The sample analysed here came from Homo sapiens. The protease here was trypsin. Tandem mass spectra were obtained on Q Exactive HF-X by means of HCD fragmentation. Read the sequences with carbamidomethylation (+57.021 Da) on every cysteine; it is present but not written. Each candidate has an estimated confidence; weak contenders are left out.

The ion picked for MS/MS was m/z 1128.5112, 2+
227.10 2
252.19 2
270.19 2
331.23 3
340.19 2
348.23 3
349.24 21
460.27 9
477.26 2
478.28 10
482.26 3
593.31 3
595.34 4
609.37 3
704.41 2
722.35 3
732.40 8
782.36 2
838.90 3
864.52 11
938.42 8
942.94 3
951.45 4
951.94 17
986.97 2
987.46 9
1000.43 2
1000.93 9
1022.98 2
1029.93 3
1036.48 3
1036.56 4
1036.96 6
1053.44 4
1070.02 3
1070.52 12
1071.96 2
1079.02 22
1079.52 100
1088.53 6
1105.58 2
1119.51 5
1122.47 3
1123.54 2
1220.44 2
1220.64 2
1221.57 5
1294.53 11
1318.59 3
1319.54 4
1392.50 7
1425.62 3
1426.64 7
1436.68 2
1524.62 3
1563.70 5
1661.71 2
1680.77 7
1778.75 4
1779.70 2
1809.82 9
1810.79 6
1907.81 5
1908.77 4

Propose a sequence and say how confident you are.
IAAPELHK[Label:2H(4)]GDS[Phospho]DSEEDEPTK[Label:2H(4)]
Match probability: 0.99
Competing matches: none found

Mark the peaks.
227.10 (PE internal); 252.19 (y2); 270.19 (HK[Label:2H(4)] internal); 331.23 (y3-H2O); 340.19 (PEL internal); 349.24 (y3); 460.27 (y4-H2O); 478.28 (y4); 482.26 (b5); 593.31 (y5); 595.34 (b6); 609.37 (PELHK[Label:2H(4)] internal); 704.41 (a7); 722.35 (y6); 732.40 (b7); 782.36 (y14-H3PO4^2+); 838.90 (y15-H3PO4^2+); 864.52 (b8); 938.42 (y8); 951.94 (y17-H3PO4^2+); 987.46 (y18-H3PO4^2+); 1000.93 (y17^2+); 1022.98 (y19-H3PO4^2+); 1036.56 (b10); 1053.44 (y9); 1071.96 (y19^2+); 1079.52 (prec-H3PO4^2+); 1105.58 (b11-H3PO4); 1119.51 (prec-H2O^2+); 1122.47 (y10-H3PO4); 1220.44 (y10); 1220.64 (b12-H3PO4); 1294.53 (y12-H3PO4); 1318.59 (b12); 1392.50 (y12); 1426.64 (y13-H3PO4); 1436.68 (b14-H3PO4); 1524.62 (y13); 1563.70 (y14-H3PO4); 1680.77 (b16-H3PO4); 1778.75 (b16); 1809.82 (b17-H3PO4); 1907.81 (b17)